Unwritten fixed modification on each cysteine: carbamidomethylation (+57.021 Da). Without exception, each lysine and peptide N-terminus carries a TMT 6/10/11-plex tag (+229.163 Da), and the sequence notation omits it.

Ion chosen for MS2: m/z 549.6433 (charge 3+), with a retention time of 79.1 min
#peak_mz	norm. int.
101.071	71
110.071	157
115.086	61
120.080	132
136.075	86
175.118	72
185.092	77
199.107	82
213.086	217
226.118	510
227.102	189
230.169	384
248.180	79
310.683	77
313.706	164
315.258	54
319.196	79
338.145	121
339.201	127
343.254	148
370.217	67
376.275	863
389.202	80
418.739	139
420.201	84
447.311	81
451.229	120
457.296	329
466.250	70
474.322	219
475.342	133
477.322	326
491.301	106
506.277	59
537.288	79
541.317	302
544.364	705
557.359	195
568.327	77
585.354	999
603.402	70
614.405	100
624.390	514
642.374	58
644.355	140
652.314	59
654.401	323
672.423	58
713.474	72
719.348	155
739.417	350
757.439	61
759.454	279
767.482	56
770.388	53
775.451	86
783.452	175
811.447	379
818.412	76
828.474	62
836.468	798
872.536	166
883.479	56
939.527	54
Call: LNQPEPDFTK
Match confidence: almost certain, 99%
Molecular formula: C69[13C]8H121N15[15N]2O22
Monoisotopic mass: 1645.9081 Da
Taxon: Felis catus
Fragment matches: 101.071 imm(Q), 120.080 imm(F), 185.092 internal-PD-28, 199.107 internal-PE-28, 213.086 internal-PD, 226.118 internal-QP, 227.102 internal-PE, 230.169 tag ion, 315.258 a1, 343.254 b1, 376.275 y1, 418.739 y5(2+), 457.296 b2, 477.322 y2, 557.359 a3, 568.327 b3-17, 585.354 b3, 624.390 y3, 739.417 y4, 783.452 a5, 811.447 b5, 836.468 y5

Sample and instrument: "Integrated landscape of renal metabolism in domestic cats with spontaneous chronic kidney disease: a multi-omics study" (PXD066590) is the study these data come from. Sample organism: Felis catus. Sample details: material: kidney cortex. The digestion used trypsin. The instrument was Orbitrap Fusion Lumos.